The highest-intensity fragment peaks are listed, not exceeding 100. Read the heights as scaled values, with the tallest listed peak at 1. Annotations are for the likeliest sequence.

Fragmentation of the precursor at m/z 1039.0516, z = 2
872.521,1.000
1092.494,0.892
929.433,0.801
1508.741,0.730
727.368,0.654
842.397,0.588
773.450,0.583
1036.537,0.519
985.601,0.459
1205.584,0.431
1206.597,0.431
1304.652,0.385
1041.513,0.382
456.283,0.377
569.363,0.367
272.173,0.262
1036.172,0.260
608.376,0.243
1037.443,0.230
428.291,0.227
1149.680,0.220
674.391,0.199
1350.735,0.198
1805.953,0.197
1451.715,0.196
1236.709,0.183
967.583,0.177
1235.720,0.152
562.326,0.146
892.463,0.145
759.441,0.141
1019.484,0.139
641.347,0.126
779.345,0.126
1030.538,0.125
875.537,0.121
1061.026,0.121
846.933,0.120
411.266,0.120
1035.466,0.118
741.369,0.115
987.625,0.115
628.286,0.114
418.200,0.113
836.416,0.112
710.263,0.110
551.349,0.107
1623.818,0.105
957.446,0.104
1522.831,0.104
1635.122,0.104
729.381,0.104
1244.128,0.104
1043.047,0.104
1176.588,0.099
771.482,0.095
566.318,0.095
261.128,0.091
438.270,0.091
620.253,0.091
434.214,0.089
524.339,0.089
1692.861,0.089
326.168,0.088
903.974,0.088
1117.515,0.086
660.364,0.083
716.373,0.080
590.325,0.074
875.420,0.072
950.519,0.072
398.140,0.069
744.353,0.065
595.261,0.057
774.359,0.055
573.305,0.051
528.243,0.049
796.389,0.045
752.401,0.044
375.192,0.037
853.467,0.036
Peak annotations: 272.17 -> y2+ | 727.37 -> y6+ | 842.40 -> y7+ | 929.43 -> y8+ | 1092.49 -> y9+ | 1205.58 -> y10+ | 1304.65 -> y11+ | 1451.72 -> y12+ | 1508.74 -> y13+ | 1692.86 -> y15+ | 846.93 -> y15++ | 456.28 -> b5+ | 569.36 -> b6+ | 773.45 -> b8+ | 872.52 -> b9+ | 985.60 -> b10+ | 1235.72 -> b12+ | 1350.74 -> b13+ | 1805.95 -> b17+ | 438.27 -> b5-H2O+ | 551.35 -> b6-H2O+ | 608.38 -> b7-H2O+ | 967.58 -> b10-H2O+ | 428.29 -> a5+ | 1030.54 -> prec-NH3++ | 1206.60 -> y10+ isotope
Ranking: {"TAVLALGFVLYSDPEQTPR": "99%"}
PTMs: none | Chemical formula: C95H149N23O29 | Error: -0.2 ppm | Explained intensity: 60% | Bond coverage: 11 of 18 | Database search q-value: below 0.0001

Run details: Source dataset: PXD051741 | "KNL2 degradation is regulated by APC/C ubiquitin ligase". Taxonomy: Arabidopsis thaliana. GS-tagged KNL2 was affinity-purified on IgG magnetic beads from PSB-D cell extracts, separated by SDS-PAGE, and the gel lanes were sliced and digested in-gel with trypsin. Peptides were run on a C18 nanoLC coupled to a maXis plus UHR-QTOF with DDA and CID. Protease: trypsin. Which instrument? maXis.